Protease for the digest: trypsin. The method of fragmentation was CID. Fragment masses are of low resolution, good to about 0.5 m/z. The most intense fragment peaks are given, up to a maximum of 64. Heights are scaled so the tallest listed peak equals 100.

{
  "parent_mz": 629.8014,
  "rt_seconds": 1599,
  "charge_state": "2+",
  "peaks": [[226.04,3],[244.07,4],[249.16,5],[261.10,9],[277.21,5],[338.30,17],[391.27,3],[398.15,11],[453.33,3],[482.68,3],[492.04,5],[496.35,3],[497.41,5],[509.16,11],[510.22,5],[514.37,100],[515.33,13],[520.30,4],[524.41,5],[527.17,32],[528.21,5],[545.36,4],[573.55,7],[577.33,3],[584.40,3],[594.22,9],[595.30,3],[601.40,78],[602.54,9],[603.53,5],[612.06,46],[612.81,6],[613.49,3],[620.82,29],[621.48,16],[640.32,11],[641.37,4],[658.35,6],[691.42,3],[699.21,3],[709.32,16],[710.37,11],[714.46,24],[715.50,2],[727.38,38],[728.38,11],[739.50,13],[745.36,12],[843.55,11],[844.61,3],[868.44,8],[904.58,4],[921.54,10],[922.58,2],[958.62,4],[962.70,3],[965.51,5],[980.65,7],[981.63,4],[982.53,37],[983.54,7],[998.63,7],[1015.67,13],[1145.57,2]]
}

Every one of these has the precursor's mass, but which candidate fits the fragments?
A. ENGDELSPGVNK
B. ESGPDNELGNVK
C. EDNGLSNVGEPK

Select A (ENGDELSPGVNK). Matched b and y ions: 12 for A, 0 for B and 3 for C.

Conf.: 99%
Identified fragments: 514.37 y(5), 601.40 y(6), 727.38 b(7)-H2O, 527.17 b(5)-H2O, 620.82 precursor-H2O++, 714.46 y(7), 1015.67 y(10), 515.33 y(5) isotope, 745.36 b(7), 843.55 y(8), 398.15 b(4)-H2O, 640.32 b(6)-H2O, 602.54 y(6) isotope, 261.10 y(2), 658.35 b(6), 497.41 y(5)-NH3, 958.62 y(9), 244.07 b(2), 545.36 b(5), 584.40 y(6)-NH3, 496.35 y(5)-H2O, 844.61 y(8) isotope, 715.50 y(7) isotope